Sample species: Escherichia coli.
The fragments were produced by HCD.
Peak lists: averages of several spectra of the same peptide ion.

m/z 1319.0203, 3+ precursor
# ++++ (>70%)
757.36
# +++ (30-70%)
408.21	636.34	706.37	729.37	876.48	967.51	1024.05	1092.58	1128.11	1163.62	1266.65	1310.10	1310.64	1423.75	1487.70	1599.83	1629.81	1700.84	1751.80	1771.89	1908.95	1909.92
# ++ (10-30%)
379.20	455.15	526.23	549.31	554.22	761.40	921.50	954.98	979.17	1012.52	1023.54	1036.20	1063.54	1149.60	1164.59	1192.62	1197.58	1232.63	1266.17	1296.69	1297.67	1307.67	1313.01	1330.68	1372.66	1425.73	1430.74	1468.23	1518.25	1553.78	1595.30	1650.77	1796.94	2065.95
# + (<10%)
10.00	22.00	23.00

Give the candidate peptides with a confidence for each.
LFSTGNHPIETLLPLYHLHAAGFEFEVATISGLMTK
How sure: 0.99
Lower-ranked matches: none

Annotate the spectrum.
379.20 -> y3; 549.31 -> y5; 636.34 -> y6; 729.37 -> a7; 757.36 -> b7; 761.40 -> int. PLYHLH; 921.50 -> y9; 954.98 -> y18(2+); 967.51 -> b9; 1024.05 -> b18(2+); 1092.58 -> b19(2+); 1128.11 -> b20(2+); 1149.60 -> y11; 1163.62 -> b21(2+); 1197.58 -> b11; 1266.65 -> y23(2+); 1296.69 -> y12; 1297.67 -> y12 M+1; 1313.01 -> precursor-18(3+); 1423.75 -> b13; 1425.73 -> y13; 1468.23 -> b26(2+); 1595.30 -> b29-17(2+); 1599.83 -> y29(2+); 1629.81 -> y15; 1700.84 -> y16; 1771.89 -> y17; 1796.94 -> b16; 1908.95 -> y18; 1909.92 -> y18 M+1

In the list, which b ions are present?
b7, b9, b11, b13, b16, b18, b19, b20, b21 and b26.

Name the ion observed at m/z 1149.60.
The signal at m/z 1149.60 is annotated y11: the last 11 residues (EVATISGLMTK), charge 1+.